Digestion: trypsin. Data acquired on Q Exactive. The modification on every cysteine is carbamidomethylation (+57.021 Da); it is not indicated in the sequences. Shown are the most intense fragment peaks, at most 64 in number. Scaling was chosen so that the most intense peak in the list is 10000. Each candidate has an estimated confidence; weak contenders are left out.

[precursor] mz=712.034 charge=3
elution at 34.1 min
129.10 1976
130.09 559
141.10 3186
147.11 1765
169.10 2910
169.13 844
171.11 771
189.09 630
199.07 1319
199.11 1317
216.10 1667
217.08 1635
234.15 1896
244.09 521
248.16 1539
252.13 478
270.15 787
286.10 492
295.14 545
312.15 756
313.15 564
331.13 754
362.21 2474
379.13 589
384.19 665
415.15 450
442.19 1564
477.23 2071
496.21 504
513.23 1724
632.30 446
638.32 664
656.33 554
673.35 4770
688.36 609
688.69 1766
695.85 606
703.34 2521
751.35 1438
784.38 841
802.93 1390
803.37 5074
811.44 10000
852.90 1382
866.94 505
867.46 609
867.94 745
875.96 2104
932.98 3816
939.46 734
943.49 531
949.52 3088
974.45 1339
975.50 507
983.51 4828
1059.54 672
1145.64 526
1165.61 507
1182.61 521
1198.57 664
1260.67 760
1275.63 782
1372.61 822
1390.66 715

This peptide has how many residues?
21 residues long.

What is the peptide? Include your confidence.
1. APTNEPVSRPAAAAQPVDNTK	0.99

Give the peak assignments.
129.10 y1-H2O, 130.09 y1-NH3, 141.10 a2, 147.11 y1, 169.10 b2, 171.11 int(PT-CO), 199.11 int(PT), 216.10 int(TN), 244.09 int(NE), 248.16 y2, 252.13 b3-H2O, 270.15 b3, 295.14 int(PTN-H2O), 312.15 int(PVD), 313.15 int(PTN), 331.13 int(DNT), 362.21 y3, 384.19 b4, 442.19 int(PTNE), 477.23 y4, 496.21 b5-NH3, 513.23 b5, 638.32 int(PTNEPV), 656.33 y6-NH3, 673.35 y6, 688.36 y20+++, 784.38 y7-NH3, 802.93 y16-NH3++, 811.44 y16++, 866.94 y17-H2O++, 867.46 y17-NH3++, 875.96 y17++, 932.98 y18++, 943.49 y9, 983.51 y19++, 1165.61 y12-NH3, 1182.61 y12